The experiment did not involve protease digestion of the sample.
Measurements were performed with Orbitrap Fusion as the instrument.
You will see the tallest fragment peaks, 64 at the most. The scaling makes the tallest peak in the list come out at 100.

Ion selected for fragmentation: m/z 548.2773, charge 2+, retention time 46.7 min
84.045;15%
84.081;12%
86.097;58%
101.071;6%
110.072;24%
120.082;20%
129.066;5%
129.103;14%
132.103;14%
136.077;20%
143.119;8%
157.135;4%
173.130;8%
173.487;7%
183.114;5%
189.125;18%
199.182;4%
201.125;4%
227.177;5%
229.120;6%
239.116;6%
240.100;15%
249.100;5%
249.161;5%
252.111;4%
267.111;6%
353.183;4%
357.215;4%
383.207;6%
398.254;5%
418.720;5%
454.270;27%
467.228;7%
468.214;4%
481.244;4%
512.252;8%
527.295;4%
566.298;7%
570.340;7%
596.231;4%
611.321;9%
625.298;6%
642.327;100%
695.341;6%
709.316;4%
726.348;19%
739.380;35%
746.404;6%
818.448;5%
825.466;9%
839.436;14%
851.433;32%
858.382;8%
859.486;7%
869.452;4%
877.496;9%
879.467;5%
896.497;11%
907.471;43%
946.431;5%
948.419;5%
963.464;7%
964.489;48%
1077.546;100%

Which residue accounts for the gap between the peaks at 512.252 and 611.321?
A difference of 99.069 is observed; it matches valine (V), residue mass 99.068.

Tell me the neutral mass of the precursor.
1094.540 Da = 2 × (m/z − 1.00728).

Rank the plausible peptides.
QQLDVEHNL (99%)

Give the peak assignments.
84.045	Imm-E-H2O
86.097	Imm-L/I
101.071	a1
110.072	Imm-H
132.103	y1
229.120	y2-NH3
239.116	b2-H2O
240.100	b2-NH3
353.183	b3-NH3
383.207	y3
467.228	b4-H2O
468.214	b4-NH3
512.252	y4
566.298	b5-H2O
611.321	y5
695.341	b6-H2O
709.316	y6-NH3
726.348	y6
839.436	y7

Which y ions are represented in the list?
y1, y3, y4, y5, y6 and y7.

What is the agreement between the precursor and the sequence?
The error is +4.0 ppm, given a calculated m/z of 548.2751.